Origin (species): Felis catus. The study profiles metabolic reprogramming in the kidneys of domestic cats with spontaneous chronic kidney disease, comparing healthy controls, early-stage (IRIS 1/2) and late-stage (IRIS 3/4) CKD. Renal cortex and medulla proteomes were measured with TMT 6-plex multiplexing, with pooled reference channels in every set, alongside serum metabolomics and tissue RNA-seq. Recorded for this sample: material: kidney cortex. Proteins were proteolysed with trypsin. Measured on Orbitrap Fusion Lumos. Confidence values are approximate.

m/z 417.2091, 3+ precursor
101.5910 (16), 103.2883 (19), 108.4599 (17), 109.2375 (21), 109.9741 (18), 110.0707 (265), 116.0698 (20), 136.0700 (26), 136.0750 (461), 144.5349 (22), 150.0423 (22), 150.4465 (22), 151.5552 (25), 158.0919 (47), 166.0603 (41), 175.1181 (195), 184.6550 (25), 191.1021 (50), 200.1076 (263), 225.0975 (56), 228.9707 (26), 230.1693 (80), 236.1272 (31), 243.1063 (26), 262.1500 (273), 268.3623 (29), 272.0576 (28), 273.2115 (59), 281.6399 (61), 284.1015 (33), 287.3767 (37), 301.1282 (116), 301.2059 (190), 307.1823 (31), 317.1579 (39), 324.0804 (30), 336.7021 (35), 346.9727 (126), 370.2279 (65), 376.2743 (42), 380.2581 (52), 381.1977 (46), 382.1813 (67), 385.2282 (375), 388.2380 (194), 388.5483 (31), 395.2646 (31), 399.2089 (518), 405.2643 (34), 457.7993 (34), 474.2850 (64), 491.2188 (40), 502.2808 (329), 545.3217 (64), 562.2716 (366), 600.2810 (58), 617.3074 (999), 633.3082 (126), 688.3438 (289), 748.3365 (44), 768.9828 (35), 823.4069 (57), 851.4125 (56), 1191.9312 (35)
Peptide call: [TMT6plex]-ASNDAYHSR - confident, 99%
Modified residues: a TMT 6/10/11-plex tag on the N-terminus; Chemical formula: C49[13C]4H81N16[15N]O18; Calculated monoisotopic mass: 1248.6050 Da; Error: +0.4 ppm; Share of listed intensity explained: 78%; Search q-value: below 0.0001; Observed mass: 1248.605 Da; Order not shown by the fragments: none
Ions assigned: 110.0707 (H immonium); 136.0750 (Y immonium); 158.0919 (y(1)-NH3); 175.1181 (y(1)); 191.1021 (y(3)-H2O^2+); 200.1076 (y(3)^2+); 225.0975 (internal-HS); 230.1693 (tag ion); 262.1500 (y(2)); 273.2115 (a(1)); 281.6399 (y(4)^2+); 301.1282 (internal-YH); 301.2059 (b(1)); 317.1579 (y(5)^2+); 370.2279 (b(2)-H2O); 381.1977 (y(3)-H2O); 382.1813 (y(3)-NH3); 388.2380 (b(2)); 399.2089 (y(3)); 474.2850 (a(3)); 502.2808 (b(3)); 562.2716 (y(4)); 600.2810 (b(4)-NH3); 617.3074 (b(4)); 633.3082 (y(5)); 688.3438 (b(5)); 748.3365 (y(6)); 823.4069 (a(6)); 851.4125 (b(6))